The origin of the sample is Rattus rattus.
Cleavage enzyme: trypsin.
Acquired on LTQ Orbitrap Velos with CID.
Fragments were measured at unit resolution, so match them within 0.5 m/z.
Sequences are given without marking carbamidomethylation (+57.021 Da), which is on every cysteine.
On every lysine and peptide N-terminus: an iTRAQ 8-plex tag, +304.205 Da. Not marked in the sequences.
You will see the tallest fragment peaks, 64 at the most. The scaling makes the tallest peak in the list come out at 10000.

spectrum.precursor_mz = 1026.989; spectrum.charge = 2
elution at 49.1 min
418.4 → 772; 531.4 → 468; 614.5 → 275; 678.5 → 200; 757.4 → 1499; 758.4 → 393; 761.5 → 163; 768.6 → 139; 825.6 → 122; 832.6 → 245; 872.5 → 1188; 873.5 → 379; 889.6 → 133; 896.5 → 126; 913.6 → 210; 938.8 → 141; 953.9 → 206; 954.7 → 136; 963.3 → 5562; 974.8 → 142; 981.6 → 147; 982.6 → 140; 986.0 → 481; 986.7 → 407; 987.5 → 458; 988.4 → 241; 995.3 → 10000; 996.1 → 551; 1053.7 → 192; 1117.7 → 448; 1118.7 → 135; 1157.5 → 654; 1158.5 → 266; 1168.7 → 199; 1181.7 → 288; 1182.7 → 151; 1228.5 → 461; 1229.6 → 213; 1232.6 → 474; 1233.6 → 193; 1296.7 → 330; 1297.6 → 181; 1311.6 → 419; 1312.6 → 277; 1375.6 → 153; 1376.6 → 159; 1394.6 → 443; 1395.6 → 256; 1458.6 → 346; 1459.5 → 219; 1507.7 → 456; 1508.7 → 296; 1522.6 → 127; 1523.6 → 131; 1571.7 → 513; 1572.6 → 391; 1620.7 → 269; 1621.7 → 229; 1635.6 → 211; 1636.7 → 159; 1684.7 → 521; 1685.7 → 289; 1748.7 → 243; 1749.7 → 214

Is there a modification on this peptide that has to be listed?
Yes. On the peptide: oxidation on M3 and oxidation on M4.

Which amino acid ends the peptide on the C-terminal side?
That is arginine (R).

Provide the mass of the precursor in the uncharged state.
It is 2051.963 Da, since (m/z − 1.00728) × 2 gives that value.

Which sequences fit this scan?
LLM[Oxidation]M[Oxidation]AGIDDCYTSAR (confidence 99%)

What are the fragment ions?
b1 = 418.4 | b2 = 531.4 | b3 = 678.5 | y6 = 757.4 | y6+i = 758.4 | y7 = 872.5 | y7+i = 873.5 | b5 = 896.5 | y8 = 987.5 | y8+i = 988.4 | y10 = 1157.5 | y10+i = 1158.5 | b8 = 1181.7 | b8+i = 1182.7 | y11 = 1228.5 | y11+i = 1229.6 | b9 = 1296.7 | b9+i = 1297.6 | y14 = 1635.6 | y14+i = 1636.7